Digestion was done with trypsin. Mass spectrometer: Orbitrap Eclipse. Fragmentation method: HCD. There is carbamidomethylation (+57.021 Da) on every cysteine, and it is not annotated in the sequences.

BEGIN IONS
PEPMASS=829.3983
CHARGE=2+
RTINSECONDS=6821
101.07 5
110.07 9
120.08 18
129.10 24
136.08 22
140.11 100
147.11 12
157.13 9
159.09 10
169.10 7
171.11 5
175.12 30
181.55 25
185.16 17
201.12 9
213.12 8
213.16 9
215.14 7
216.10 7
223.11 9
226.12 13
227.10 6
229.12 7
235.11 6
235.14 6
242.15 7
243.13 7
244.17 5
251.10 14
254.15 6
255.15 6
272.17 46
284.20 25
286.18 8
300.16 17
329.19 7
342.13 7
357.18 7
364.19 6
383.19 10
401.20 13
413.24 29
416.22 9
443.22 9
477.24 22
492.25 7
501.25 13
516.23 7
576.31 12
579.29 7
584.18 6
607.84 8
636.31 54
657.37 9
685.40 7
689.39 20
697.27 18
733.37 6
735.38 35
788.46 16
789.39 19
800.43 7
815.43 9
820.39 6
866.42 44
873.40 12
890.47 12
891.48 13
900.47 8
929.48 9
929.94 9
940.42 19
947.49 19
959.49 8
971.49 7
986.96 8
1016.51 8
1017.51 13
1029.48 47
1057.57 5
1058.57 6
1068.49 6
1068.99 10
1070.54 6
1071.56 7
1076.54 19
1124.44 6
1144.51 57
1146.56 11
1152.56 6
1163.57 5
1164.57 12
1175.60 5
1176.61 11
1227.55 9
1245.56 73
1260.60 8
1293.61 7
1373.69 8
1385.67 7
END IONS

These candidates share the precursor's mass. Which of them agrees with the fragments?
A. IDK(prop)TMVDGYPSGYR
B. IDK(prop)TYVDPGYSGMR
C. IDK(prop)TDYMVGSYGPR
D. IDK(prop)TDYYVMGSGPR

Candidate C: IDK(prop)TDYMVGSYGPR.

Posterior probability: 90%
Peak labels: imm(Y) 136.08, y1 175.12, a2 201.12, b2 229.12, y2-NH3 255.15, y2 272.17, y3 329.19, internal DK(prop)T-H2O 383.19, internal DK(prop)T 401.20, b3 413.24, y4 492.25, internal DK(prop)TD 516.23, y5 579.29, y6 636.31, y7 735.38, p-H2O^2+ 820.39, y8 866.42, y9 1029.48, y10 1144.51, y11-H2O 1227.55, y11 1245.56